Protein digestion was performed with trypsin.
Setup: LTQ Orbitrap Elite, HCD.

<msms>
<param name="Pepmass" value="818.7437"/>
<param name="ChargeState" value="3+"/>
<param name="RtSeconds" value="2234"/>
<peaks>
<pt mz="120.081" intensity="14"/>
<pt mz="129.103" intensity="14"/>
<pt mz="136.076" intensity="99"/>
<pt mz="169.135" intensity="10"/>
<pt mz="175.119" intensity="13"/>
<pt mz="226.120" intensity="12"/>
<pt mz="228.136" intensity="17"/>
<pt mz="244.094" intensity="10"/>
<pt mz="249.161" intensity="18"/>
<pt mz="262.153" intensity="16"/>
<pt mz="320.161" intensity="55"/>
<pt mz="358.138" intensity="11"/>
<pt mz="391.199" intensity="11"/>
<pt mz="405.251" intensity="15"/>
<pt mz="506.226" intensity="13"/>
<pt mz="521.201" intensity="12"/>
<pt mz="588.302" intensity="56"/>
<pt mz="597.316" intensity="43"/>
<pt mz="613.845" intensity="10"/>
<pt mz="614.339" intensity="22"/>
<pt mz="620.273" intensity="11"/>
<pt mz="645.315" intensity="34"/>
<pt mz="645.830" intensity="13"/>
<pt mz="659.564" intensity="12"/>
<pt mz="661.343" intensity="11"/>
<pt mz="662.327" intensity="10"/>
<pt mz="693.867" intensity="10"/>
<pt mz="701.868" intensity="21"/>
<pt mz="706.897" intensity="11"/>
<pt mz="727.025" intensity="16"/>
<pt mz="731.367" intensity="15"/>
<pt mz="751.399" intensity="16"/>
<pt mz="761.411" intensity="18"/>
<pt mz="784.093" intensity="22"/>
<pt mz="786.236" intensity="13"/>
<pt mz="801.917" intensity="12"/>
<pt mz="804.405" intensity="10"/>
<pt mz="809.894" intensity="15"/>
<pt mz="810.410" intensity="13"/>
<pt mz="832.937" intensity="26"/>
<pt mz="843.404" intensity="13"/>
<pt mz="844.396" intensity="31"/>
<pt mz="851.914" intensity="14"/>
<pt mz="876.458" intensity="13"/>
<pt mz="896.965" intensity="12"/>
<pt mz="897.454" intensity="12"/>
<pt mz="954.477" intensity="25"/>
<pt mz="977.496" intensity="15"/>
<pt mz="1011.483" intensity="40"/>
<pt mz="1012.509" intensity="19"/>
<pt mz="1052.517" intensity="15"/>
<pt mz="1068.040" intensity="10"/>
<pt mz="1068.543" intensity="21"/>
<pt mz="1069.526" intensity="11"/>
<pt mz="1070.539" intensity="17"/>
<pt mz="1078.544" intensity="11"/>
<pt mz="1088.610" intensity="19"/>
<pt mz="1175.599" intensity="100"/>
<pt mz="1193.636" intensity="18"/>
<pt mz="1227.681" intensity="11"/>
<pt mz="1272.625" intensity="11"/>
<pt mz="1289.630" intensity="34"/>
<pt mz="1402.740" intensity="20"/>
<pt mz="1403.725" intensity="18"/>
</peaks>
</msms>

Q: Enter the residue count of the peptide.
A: 21 residues in total.

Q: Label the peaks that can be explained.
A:
m/z 175.119: y1 +R
m/z 262.153: y2 +S
m/z 391.199: y3 +E
m/z 761.411: y6 +ELK
m/z 876.458: y7 +D
m/z 977.496: y8 +T
m/z 1078.544: y9 +T
m/z 1175.599: y10 +P
m/z 588.302: y10(2+)
m/z 1289.630: y11 +N
m/z 645.315: y11(2+)
m/z 1402.740: y12 +L
m/z 701.868: y12(2+)
m/z 751.399: y13(2+) +V
m/z 832.937: y14(2+) +Y
m/z 896.965: y15(2+) +Q
m/z 954.477: y16(2+) +D
m/z 1011.483: y17(2+) +N
m/z 1068.040: y18(2+) +I
m/z 320.161: b3 +VGY
m/z 662.327: b6 +IND
m/z 1052.517: b9 +QYV
m/z 1272.625: y11-NH3
m/z 129.103: a2
m/z 228.136: IN internal
m/z 244.094: DQ internal
m/z 358.138: NDQ internal
m/z 506.226: YIND internal
m/z 521.201: NDQY internal
m/z 136.076: immonium Y
m/z 1068.543: y18(2+) iso1

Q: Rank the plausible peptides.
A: VGYINDQYVLNPTTDELKESR (99%)

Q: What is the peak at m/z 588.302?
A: m/z 588.302 is y10(2+): the last 10 residues (PTTDELKESR), charge 2+.

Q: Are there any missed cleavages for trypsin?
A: Uncut after K18; total 1.

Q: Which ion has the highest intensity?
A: That's y10 at m/z 1175.599, in other words the last 10 residues (PTTDELKESR), charge 1+.